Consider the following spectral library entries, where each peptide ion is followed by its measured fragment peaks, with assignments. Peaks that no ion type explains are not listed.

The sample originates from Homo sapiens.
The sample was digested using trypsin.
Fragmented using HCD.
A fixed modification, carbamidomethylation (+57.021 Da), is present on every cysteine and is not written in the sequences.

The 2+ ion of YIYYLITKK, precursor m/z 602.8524
1. [129.102, 378] <y1-H2O>
2. [130.087, 152] <y1-NH3>
3. [136.076, 1000] <imm Y>
4. [147.113, 83] <y1>
5. [230.150, 87] <TK internal>
6. [249.160, 369] <a2>
7. [277.154, 120] <b2>
8. [299.138, 63] <YY-CO internal>
9. [327.133, 94] <YY internal>
10. [376.255, 61] <y3>
11. [440.217, 125] <b3>
12. [765.484, 29] <y6>
13. [928.551, 118] <y7>
Posterior probability: 95%

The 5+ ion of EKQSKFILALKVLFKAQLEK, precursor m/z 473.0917
1. [120.081, 175] <imm F>
2. [129.102, 741] <y1-H2O>
3. [130.087, 45] <y1-NH3>
4. [147.113, 111] <y1>
5. [240.135, 60] <b2-H2O>
6. [365.697, 46] <b6-H2O^2>
7. [389.239, 45] <y3>
8. [432.254, 98] <y7^2>
9. [447.284, 60] <y19^5>
10. [455.223, 54] <b4-H2O>
11. [469.489, 716] <parent-H2O^5>
12. [469.689, 890] <parent-NH3^5>
13. [469.890, 1000] <parent-NH3^5 iso1>
14. [470.091, 579] <parent-NH3^5 iso2>
15. [470.293, 206] <parent-NH3^5 iso3>
16. [478.786, 52] <b8-H2O^2>
17. [488.797, 228] <y8^2>
18. [500.986, 49] <y13^3>
19. [538.328, 264] <y9^2>
20. [588.344, 162] <y5>
21. [602.383, 43] <y10^2>
22. [658.922, 51] <y11^2>
23. [694.437, 145] <y12^2>
24. [716.434, 137] <y6>
25. [750.982, 117] <y13^2>
26. [1027.598, 52] <b9-H2O>
Posterior probability: 99%

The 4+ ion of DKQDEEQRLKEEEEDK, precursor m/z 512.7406
1. [101.071, 58] <imm Q>
2. [102.055, 218] <imm E>
3. [129.102, 1000] <y1-H2O>
4. [130.086, 212] <y1-NH3>
5. [147.113, 204] <y1>
6. [226.118, 221] <b2-H2O>
7. [227.102, 55] <b2-NH3>
8. [244.129, 118] <b2>
9. [262.140, 286] <y2>
10. [373.171, 75] <y3-H2O>
11. [520.225, 85] <y4>
12. [559.592, 60] <y13^3>
13. [596.276, 76] <b14^3>
14. [596.606, 139] <b14^3 iso1>
15. [631.257, 54] <y5-H2O>
16. [649.267, 85] <y5>
17. [652.328, 66] <y10^2>
18. [760.299, 56] <y6-H2O>
19. [778.310, 69] <y6>
20. [781.371, 48] <y12^2>
21. [838.885, 59] <y13^2>
Posterior probability: 99%